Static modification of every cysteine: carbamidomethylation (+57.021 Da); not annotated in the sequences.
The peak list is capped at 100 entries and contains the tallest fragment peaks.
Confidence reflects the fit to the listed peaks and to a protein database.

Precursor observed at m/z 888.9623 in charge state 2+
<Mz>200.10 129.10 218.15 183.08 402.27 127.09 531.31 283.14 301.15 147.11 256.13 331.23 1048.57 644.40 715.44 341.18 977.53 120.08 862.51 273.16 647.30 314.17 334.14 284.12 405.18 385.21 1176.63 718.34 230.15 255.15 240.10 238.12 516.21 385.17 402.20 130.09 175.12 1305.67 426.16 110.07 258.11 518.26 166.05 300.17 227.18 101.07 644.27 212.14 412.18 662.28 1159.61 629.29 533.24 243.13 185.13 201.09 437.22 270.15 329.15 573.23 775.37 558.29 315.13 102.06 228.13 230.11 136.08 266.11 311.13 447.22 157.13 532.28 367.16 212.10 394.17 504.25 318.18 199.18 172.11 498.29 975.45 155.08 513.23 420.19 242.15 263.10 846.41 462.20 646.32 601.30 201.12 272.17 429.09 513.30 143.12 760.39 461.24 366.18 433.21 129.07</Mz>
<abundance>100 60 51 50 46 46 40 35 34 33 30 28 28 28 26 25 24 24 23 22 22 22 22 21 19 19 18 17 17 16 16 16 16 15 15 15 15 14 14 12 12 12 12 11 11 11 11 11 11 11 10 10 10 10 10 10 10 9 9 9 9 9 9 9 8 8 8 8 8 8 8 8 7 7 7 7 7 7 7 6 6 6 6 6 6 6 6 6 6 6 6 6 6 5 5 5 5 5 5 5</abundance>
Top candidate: AQTK(carb)EQADFALEALAK (very high)
PTMs: carbamylation on K4 | Precursor error: +2.6 ppm | Share of listed intensity explained: 64% | Precursor neutral mass: 1775.910 Da | Order taken from the database: A1-Q2
Interpreted peaks: immonium Q 101.07 | immonium E 102.06 | immonium F 120.08 | y1-H2O 129.10 | y1-NH3 130.09 | y1 147.11 | int. AL-CO 157.13 | a2 172.11 | b2-NH3 183.08 | int. AL 185.13 | b2 200.10 | int. EA 201.09 | y2-NH3 201.12 | int. QT-H2O 212.10 | y2 218.15 | int. QT 230.11 | int. EQ-H2O 240.10 | int. LE 243.13 | int. EQ 258.11 | int. DF 263.10 | a3 273.16 | b3-H2O 283.14 | b3-NH3 284.12 | b3 301.15 | int. EQA-H2O 311.13 | int. ALE 314.17 | int. QAD 315.13 | int. EQA 329.15 | y3 331.23 | int. ADF 334.14 | int. ALEA 385.21 | int. TK(carb)E 402.20 | y4 402.27 | int. ADFA 405.18 | int. DFAL 447.22 | int. FALE 461.24 | int. QADF 462.20 | y5-H2O 513.30 | y5 531.31 | b5 601.30 | y6 644.40 | y7 715.44 | y8 862.51 | y9 977.53 | y10 1048.57 | y11-NH3 1159.61 | y11 1176.63 | y12 1305.67

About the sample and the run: Taxon: Homo sapiens. Sample conditions: clinical group: histologically normal; time: adult; material: platelets; extract: SDS-PAGE gel protein fractionation; method: gel fractionation, LTQ Orbitrap Velos; fraction: 36. enzyme=trypsin. The experiment used HCD for fragmentation.